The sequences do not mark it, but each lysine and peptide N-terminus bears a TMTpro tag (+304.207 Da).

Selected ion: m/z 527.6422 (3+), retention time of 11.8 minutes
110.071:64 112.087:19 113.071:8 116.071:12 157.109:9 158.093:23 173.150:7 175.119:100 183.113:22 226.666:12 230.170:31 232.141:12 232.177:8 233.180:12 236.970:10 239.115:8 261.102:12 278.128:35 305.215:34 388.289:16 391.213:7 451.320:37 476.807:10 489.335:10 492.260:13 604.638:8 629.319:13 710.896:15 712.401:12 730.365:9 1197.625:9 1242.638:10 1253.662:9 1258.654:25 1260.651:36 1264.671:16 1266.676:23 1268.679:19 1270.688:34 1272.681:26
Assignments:
y1	175.119
imm H	110.071
y2	278.128
cleaved tag	305.215
y1-NH3	158.093
imm R-NH3	112.087
y5	629.319
y4	492.260
y2-NH3	261.102
b3 2+	476.807
y6	730.365
y1-H2O	157.109
y3	391.213
Rank 1: NKTHTLCR (prob. 0.99)
Modified residues: only the fixed ones
Precursor mass error: -4.2 ppm
Share of listed intensity explained: 44%
Bond coverage: 6 of 7
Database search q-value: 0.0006
Taxon: Homo sapiens
Residues the ladder does not order: N1-K2

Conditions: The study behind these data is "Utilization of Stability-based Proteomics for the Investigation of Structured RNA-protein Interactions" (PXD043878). Sample: Homo sapiens. Enzyme: trypsin. Note that the data were acquired on Orbitrap Exploris 480 with HCD fragmentation.